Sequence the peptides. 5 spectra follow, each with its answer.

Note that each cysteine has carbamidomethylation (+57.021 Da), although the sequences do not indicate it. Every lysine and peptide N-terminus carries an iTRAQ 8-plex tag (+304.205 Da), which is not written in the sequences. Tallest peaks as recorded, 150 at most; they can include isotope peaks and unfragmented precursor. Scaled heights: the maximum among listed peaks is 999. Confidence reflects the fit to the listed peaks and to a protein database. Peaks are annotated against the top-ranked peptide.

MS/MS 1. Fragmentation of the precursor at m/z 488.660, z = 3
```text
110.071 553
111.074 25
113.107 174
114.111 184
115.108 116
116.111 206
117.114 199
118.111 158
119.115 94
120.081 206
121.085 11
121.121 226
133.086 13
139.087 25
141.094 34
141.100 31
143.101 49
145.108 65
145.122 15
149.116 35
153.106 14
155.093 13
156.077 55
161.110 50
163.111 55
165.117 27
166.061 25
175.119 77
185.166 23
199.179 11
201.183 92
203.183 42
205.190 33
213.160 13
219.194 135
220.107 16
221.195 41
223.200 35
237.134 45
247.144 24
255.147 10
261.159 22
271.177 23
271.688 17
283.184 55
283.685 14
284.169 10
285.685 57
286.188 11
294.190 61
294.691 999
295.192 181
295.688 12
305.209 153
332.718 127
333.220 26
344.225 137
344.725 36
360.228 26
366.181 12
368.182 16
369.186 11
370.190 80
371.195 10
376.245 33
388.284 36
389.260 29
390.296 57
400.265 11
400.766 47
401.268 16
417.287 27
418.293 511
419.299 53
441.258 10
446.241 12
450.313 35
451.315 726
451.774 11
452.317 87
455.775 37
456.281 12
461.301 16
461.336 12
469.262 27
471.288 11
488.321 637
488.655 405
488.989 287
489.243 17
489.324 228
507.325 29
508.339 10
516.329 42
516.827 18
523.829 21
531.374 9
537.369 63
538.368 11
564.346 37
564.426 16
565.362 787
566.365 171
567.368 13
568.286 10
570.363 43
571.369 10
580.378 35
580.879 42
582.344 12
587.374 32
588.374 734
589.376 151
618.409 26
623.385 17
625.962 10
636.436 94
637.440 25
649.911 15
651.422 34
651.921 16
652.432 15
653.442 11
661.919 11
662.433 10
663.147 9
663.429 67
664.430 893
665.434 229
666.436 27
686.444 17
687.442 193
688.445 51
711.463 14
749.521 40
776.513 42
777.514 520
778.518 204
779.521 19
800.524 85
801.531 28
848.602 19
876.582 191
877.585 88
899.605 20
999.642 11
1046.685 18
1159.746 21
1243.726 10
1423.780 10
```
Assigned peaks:
451.315: y1 +K
588.374: y2 +H
294.691: y2²⁺
687.442: y3 +V
344.225: y3²⁺
800.524: y4 +L
400.766: y4²⁺
523.829: y6²⁺ +FV
418.293: b1 +I
565.362: b2 +F
664.430: b3 +V
777.514: b4 +L
876.582: b5 +V
507.325: b6²⁺ +H
570.363: y2-H2O
390.296: a1
537.369: a2
636.436: a3
749.521: a4
488.655: precursor³⁺
185.166: internal VL-CO
213.160: internal VL
237.134: internal VH
247.144: internal FV
360.228: internal FVL
110.071: immonium H
305.209: cleaved tag
113.107: reporter ion
114.111: reporter ion
115.108: reporter ion
116.111: reporter ion
117.114: reporter ion
118.111: reporter ion
119.115: reporter ion
121.121: reporter ion
111.074: immonium H iso1
295.192: y2²⁺ iso1
344.725: y3²⁺ iso1
401.268: y4²⁺ iso1
419.299: b1 iso1
452.317: y1 iso1
488.989: precursor³⁺ iso1
489.324: precursor³⁺ iso2
538.368: a2 iso1
566.365: b2 iso1
567.368: b2 iso2
571.369: y2-H2O iso1
589.376: y2 iso1
637.440: a3 iso1
665.434: b3 iso1
666.436: b3 iso2
688.445: y3 iso1
778.518: b4 iso1
779.521: b4 iso2
801.531: y4 iso1
877.585: b5 iso1
Putative peptide: IFVLVHK (confidence 0.99)
Chemical formula: C57[13C]14H118N16[15N]2O14
Intensity explained: 76%
Backbone bonds with an ion: 6 of 6
Protein match: Ras-related GTP-binding protein (PTTT1_LOCUS6823, A0A8J9TES4)
Residues: 118-124

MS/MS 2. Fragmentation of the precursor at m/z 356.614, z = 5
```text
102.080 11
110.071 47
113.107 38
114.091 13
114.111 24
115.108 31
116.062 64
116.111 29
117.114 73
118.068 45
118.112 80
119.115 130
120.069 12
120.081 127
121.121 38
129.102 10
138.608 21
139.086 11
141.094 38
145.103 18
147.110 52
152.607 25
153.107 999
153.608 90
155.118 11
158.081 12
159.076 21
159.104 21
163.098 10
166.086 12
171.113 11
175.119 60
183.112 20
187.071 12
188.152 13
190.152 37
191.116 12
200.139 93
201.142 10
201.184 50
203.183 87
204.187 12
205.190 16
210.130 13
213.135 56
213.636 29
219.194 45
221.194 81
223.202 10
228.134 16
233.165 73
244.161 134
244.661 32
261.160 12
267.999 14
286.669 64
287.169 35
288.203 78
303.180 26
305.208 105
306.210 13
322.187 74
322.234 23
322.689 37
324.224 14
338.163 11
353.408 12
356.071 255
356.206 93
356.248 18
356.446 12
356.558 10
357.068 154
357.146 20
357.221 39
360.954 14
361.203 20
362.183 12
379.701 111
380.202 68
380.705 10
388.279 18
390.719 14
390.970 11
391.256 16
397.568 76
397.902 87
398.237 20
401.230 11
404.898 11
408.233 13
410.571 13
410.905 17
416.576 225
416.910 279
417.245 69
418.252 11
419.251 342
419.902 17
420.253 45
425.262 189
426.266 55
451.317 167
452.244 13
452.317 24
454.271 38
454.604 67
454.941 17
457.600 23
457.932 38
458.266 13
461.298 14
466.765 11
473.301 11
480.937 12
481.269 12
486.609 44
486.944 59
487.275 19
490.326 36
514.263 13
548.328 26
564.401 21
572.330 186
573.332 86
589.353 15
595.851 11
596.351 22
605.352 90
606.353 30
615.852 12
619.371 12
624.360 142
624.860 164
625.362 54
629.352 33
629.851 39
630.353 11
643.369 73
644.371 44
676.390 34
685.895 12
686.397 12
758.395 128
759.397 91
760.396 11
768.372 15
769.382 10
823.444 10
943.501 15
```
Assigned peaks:
175.119: y1 +R
288.203: y2 +I
425.262: y3 +H
213.135: y3²⁺
572.330: y4 +F
286.669: y4²⁺
643.369: y5 +A
322.187: y5²⁺
758.395: y6 +D
379.701: y6²⁺
595.851: y7²⁺ +K
397.568: y7³⁺
624.360: y8²⁺ +G
416.576: y8³⁺
454.271: y9³⁺ +I
419.251: b1 +N
408.233: y3-NH3
615.852: y8-NH3²⁺
391.256: a1
605.352: internal GKD
619.371: internal KDA
676.390: internal GKDA
110.071: immonium H
113.107: reporter ion
114.111: reporter ion
115.108: reporter ion
116.111: reporter ion
117.114: reporter ion
118.112: reporter ion
119.115: reporter ion
121.121: reporter ion
213.636: y3²⁺ iso1
287.169: y4²⁺ iso1
322.689: y5²⁺ iso1
380.202: y6²⁺ iso1
380.705: y6²⁺ iso2
397.902: y7³⁺ iso1
398.237: y7³⁺ iso2
416.910: y8³⁺ iso1
417.245: y8³⁺ iso2
420.253: b1 iso1
426.266: y3 iso1
573.332: y4 iso1
606.353: internal GKD iso1
624.860: y8²⁺ iso1
625.362: y8²⁺ iso2
644.371: y5 iso1
759.397: y6 iso1
760.396: y6 iso2
Putative peptide: NIGKDAFHIR (confidence 0.99)
Chemical formula: C66[13C]14H131N23[15N]2O20
Intensity explained: 47%
Backbone bonds with an ion: 9 of 9
Protein match: 60S ribosomal protein L10 (PTTT1_LOCUS41520, A0A8J9TUZ2)
Residues: 79-88

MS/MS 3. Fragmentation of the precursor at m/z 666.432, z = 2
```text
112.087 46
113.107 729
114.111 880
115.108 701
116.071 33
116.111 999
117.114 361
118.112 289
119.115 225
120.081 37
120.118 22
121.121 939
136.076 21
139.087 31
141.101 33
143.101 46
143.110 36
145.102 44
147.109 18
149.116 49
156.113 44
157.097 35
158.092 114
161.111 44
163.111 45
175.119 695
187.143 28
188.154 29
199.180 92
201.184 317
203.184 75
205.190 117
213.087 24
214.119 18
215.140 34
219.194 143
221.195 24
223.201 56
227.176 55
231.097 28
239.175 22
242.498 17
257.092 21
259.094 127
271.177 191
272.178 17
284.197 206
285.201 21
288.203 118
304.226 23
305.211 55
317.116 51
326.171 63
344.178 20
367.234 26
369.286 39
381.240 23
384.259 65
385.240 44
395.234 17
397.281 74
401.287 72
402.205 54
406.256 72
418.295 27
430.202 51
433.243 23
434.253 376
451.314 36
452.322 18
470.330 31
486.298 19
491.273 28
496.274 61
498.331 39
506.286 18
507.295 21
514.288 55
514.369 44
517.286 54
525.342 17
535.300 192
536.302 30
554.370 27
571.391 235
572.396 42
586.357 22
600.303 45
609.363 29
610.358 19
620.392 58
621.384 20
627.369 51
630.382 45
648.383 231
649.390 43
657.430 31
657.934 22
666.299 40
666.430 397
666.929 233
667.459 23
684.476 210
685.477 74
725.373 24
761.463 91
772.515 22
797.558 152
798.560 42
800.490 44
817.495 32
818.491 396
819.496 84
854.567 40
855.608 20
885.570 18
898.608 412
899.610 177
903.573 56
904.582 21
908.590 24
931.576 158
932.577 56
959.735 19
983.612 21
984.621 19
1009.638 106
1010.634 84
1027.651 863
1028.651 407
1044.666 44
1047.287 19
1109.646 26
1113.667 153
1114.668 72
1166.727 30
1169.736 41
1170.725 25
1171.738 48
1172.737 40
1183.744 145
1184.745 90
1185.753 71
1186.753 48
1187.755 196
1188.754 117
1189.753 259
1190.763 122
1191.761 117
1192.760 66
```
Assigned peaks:
175.119: y1 +R
288.203: y2 +L
401.287: y3 +I
514.369: y4 +L
571.391: y5 +G
684.476: y6 +L
797.558: y7 +L
898.608: y8 +T
434.253: b1 +E
535.300: b2 +T
648.383: b3 +L
761.463: b4 +L
818.491: b5 +G
931.576: b6 +L
1044.666: b7 +I
158.092: y1-NH3
271.177: y2-NH3
384.259: y3-NH3
554.370: y5-NH3
517.286: b2-H2O
630.382: b3-H2O
800.490: b5-H2O
406.256: a1
620.392: a3
657.430: precursor-H2O²⁺
666.430: precursor²⁺
187.143: internal TL-CO
199.180: internal LL-CO
215.140: internal TL
227.176: internal LL
284.197: internal LLG
397.281: internal LLGL
112.087: immonium R-NH3
305.211: cleaved tag
113.107: reporter ion
114.111: reporter ion
115.108: reporter ion
116.111: reporter ion
117.114: reporter ion
118.112: reporter ion
119.115: reporter ion
120.118: reporter ion
121.121: reporter ion
272.178: y2-NH3 iso1
285.201: internal LLG iso1
536.302: b2 iso1
572.396: y5 iso1
649.390: b3 iso1
657.934: precursor-H2O²⁺ iso1
666.929: precursor²⁺ iso1
685.477: y6 iso1
798.560: y7 iso1
819.496: b5 iso1
899.610: y8 iso1
932.577: b6 iso1
Putative peptide: ETLLGLILR (confidence 0.99)
Chemical formula: C54[13C]7H110N15[15N]O16
Intensity explained: 65%
Backbone bonds with an ion: 8 of 8
Protein match: RING-type E3 ubiquitin transferase (hUfd2, B7FZ62)
Residues: 447-455

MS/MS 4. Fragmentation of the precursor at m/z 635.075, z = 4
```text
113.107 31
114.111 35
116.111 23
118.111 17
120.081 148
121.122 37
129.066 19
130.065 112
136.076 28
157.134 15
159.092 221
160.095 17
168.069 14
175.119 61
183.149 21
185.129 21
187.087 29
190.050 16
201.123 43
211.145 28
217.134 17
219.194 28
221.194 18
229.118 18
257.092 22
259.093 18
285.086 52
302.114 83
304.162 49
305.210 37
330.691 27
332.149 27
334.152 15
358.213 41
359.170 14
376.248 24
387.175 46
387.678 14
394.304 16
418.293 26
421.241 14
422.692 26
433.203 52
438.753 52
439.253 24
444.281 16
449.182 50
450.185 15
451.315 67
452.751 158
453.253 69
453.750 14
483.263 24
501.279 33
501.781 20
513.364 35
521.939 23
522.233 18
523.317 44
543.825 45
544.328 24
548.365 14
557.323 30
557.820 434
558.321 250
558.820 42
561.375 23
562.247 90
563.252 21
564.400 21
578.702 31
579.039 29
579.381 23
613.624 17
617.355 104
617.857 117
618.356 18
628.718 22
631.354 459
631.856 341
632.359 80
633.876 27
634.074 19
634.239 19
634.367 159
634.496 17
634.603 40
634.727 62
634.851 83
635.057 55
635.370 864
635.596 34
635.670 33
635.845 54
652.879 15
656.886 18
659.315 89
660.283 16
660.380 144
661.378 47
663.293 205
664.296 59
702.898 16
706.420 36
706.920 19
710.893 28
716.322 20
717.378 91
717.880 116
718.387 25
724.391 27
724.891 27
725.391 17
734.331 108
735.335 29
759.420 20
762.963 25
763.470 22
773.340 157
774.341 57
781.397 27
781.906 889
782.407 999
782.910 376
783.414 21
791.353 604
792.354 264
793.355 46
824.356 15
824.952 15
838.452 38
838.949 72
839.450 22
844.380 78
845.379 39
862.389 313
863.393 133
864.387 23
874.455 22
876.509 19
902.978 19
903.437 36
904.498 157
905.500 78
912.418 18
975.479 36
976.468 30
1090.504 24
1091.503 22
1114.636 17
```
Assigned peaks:
175.119: y1 +R
304.162: y2 +E
433.203: y3 +E
562.247: y4 +E
663.293: y5 +T
332.149: y5²⁺
734.331: y6 +A
791.353: y7 +G
862.389: y8 +A
975.479: y9 +L
1090.504: y10 +D
376.248: b1 +A
523.317: b2 +F
660.380: b3 +H
330.691: b3²⁺
904.498: b5 +PF
452.751: b5²⁺
501.279: b6²⁺ +P
1114.636: b7 +L
557.820: b7²⁺
631.354: b8²⁺ +F
724.391: b9²⁺ +W
781.906: b10²⁺ +D
838.452: b11²⁺ +L
716.322: y6-H2O
773.340: y7-H2O
387.175: y7-H2O²⁺
844.380: y8-H2O
422.692: y8-H2O²⁺
129.066: internal AG
157.134: internal LA-CO
183.149: internal PL-CO
185.129: internal LA
201.123: internal DL-CO
211.145: internal PL
229.118: internal DL
259.093: internal EE
302.114: internal WD
334.152: internal FW
358.213: internal FPL
449.182: internal FWD
659.315: internal PLFWD
159.092: immonium W
305.210: cleaved tag
113.107: reporter ion
114.111: reporter ion
116.111: reporter ion
118.111: reporter ion
121.122: reporter ion
160.095: immonium W iso1
387.678: y7-H2O²⁺ iso1
450.185: internal FWD iso1
453.253: b5²⁺ iso1
501.781: b6²⁺ iso1
558.321: b7²⁺ iso1
558.820: b7²⁺ iso2
563.252: y4 iso1
631.856: b8²⁺ iso1
632.359: b8²⁺ iso2
661.378: b3 iso1
664.296: y5 iso1
724.891: b9²⁺ iso1
725.391: b9²⁺ iso2
735.335: y6 iso1
774.341: y7-H2O iso1
782.407: b10²⁺ iso1
782.910: b10²⁺ iso2
783.414: b10²⁺ iso3
792.354: y7 iso1
793.355: y7 iso2
838.949: b11²⁺ iso1
839.450: b11²⁺ iso2
845.379: y8-H2O iso1
863.393: y8 iso1
905.500: b5 iso1
1091.503: y10 iso1
Putative peptide: AFHPFPLFWDLAGATEEER (confidence 0.99)
Chemical formula: C113[13C]7H169N28[15N]O32
Intensity explained: 71%
Backbone bonds with an ion: 17 of 18
Protein match: Uncharacterized protein (PTTT1_LOCUS2848, A0A8J9SDP8)
Residues: 156-174

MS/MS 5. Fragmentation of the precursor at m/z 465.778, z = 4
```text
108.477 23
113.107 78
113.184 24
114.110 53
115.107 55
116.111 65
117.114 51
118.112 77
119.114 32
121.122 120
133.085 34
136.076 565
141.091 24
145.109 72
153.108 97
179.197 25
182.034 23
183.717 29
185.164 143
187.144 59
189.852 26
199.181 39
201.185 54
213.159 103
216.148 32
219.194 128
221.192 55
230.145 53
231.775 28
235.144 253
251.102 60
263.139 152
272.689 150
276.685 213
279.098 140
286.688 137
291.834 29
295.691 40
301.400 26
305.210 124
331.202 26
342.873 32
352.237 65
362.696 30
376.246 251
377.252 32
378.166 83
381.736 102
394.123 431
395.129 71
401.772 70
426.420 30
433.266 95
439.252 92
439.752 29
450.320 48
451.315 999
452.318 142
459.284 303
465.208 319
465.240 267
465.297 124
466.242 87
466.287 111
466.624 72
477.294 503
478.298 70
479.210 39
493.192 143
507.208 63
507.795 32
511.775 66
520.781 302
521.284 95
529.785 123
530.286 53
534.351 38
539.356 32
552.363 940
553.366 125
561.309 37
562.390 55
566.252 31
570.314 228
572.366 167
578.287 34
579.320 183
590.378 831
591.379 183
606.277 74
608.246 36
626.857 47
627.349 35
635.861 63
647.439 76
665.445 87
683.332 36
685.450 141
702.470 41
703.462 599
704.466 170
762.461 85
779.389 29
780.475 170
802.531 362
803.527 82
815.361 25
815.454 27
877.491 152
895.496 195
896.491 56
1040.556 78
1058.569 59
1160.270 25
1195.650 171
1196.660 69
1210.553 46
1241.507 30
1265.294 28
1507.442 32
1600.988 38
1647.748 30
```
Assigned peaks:
451.315: y1 +K
552.363: y2 +T
276.685: y2²⁺
665.445: y3 +L
780.475: y4 +D
895.496: y5 +D
1058.569: y6 +Y
529.785: y6²⁺
579.320: y7²⁺ +V
635.861: y8²⁺ +I
376.246: b1 +A
477.294: b2 +T
590.378: b3 +L
703.462: b4 +I
802.531: b5 +V
1195.650: b8 +YDD
534.351: y2-H2O
647.439: y3-H2O
762.461: y4-H2O
381.736: y4-H2O²⁺
877.491: y5-H2O
439.252: y5-H2O²⁺
1040.556: y6-H2O
520.781: y6-H2O²⁺
570.314: y7-H2O²⁺
626.857: y8-H2O²⁺
627.349: y8-NH3²⁺
459.284: b2-H2O
572.366: b3-H2O
685.450: b4-H2O
562.390: a3
185.164: internal IV-CO
213.159: internal IV
235.144: internal VY-CO
251.102: internal YD-CO
263.139: internal VY
279.098: internal YD
378.166: internal VYD
394.123: internal YDD
493.192: internal VYDD
507.208: internal YDDL
136.076: immonium Y
305.210: cleaved tag
113.107: reporter ion
114.110: reporter ion
115.107: reporter ion
116.111: reporter ion
117.114: reporter ion
118.112: reporter ion
119.114: reporter ion
121.122: reporter ion
377.252: b1 iso1
395.129: internal YDD iso1
439.752: y5-H2O²⁺ iso1
452.318: y1 iso1
478.298: b2 iso1
521.284: y6-H2O²⁺ iso1
530.286: y6²⁺ iso1
553.366: y2 iso1
591.379: b3 iso1
704.466: b4 iso1
803.527: b5 iso1
1196.660: b8 iso1
Putative peptide: ATLIVYDDLTK (confidence 0.99)
Chemical formula: C71[13C]14H142N18[15N]2O25
Intensity explained: 77%
Backbone bonds with an ion: 10 of 10
Protein match: ATP synthase subunit alpha, chloroplastic (atpA, A0T0F1)
Residues: 256-266

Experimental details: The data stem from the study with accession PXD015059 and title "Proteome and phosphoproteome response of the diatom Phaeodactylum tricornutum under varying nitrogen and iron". Organism: Phaeodactylum tricornutum. The diatom Phaeodactylum tricornutum was grown under varying iron levels over a diel cycle, or under short-term nitrogen changes with different nitrogen sources. The proteome and phosphoproteome were profiled with iTRAQ labelling to find phosphorylation changes tied to nutrient status. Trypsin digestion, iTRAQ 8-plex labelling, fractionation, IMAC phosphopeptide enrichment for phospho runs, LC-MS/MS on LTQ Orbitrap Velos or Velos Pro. The enzyme used for digestion was trypsin. These spectra were measured on LTQ Orbitrap Velos.